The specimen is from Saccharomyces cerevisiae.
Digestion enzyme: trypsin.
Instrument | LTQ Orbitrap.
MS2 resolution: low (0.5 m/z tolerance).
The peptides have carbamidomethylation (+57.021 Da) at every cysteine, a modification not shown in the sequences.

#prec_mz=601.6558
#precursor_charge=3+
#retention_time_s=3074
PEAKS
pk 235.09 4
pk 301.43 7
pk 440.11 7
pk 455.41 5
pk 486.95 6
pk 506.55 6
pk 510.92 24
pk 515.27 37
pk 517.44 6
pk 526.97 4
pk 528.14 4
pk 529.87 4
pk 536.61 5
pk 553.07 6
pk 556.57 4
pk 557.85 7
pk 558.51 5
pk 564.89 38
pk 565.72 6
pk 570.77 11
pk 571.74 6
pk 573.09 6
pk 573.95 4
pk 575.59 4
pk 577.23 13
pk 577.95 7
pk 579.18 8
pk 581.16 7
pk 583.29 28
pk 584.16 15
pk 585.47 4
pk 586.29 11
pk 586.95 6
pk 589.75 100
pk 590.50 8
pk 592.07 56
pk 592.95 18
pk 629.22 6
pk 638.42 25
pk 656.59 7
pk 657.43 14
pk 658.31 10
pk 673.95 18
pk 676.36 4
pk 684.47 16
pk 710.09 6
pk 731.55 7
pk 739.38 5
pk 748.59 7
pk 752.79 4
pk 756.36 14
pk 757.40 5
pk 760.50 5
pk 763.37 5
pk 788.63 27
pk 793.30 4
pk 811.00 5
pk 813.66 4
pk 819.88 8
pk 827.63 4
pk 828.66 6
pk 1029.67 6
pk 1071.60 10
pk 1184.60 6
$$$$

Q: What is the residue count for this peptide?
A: Peptide length = 17 residues.

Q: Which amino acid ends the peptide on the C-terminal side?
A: Lysine, i.e. K.

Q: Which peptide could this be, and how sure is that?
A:
- QVNDAFVGGSNIPHTLK(+6)	99%

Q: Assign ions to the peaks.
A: y11++ (564.89); y10++ (515.27); y5-H2O (583.29); y15++ (788.63); y12++ (638.42); y13++ (673.95); b7-H2O (756.36); b6-H2O (657.43); b11-H2O (1071.60); y14++ (731.55); y10 (1029.67); b12-H2O (1184.60); y9++ (486.95); b5 (528.14)

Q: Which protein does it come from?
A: Regulatory protein PHO2 (PHO2, P07269), residues 377 to 393.

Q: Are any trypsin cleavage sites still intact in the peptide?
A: There are none.

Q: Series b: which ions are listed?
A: b5.